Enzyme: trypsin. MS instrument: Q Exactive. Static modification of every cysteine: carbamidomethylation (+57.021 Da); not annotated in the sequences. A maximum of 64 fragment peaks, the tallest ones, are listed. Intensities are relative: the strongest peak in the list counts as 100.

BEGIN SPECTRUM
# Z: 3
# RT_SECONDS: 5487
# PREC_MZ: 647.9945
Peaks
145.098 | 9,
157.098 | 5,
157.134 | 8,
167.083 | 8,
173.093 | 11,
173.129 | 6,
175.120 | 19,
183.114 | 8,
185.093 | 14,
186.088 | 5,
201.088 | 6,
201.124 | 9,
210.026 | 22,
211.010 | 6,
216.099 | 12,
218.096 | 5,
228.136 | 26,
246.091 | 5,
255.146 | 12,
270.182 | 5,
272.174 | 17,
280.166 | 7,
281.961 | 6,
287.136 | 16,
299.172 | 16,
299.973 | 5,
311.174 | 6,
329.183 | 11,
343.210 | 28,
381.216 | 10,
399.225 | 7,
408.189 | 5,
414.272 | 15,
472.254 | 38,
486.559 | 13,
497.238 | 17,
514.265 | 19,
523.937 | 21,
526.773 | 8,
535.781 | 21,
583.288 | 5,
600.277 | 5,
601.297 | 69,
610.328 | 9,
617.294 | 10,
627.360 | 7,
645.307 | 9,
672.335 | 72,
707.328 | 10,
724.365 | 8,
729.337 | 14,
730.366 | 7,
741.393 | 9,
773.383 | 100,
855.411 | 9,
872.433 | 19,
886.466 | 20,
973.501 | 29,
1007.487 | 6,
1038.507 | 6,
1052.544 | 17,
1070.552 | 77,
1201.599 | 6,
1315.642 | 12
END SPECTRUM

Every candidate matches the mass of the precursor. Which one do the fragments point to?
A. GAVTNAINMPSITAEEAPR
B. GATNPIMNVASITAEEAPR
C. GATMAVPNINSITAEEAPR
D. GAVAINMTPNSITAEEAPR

A, namely GAVTNAINMPSITAEEAPR.

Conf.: 99%
Peaks accounted for: 175.120 -> y1 | 272.174 -> y2 | 343.210 -> y3 | 472.254 -> y4 | 601.297 -> y5 | 672.335 -> y6 | 773.383 -> y7 | 886.466 -> y8 | 973.501 -> y9 | 1070.552 -> y10 | 535.781 -> y10^2 | 1201.599 -> y11 | 1315.642 -> y12 | 228.136 -> b3 | 329.183 -> b4 | 514.265 -> b6 | 741.393 -> b8 | 872.433 -> b9 | 255.146 -> y2-NH3 | 583.288 -> y5-H2O | 1052.544 -> y10-H2O | 526.773 -> y10-H2O^2 | 311.174 -> b4-H2O | 497.238 -> b6-NH3 | 610.328 -> b7-NH3 | 724.365 -> b8-NH3 | 855.411 -> b9-NH3 | 1038.507 -> b11-H2O | 145.098 -> int TA-CO | 157.098 -> int PS-CO | 167.083 -> int PS-H2O | 173.093 -> int TA | 173.129 -> int VT-CO | 183.114 -> int VT-H2O | 185.093 -> int PS | 186.088 -> int NA | 201.088 -> int AE | 201.124 -> int VT | 216.099 -> int TN | 218.096 -> int NM-CO | 246.091 -> int NM | 287.136 -> int TNA | 299.172 -> int NAI | 399.225 -> int PSIT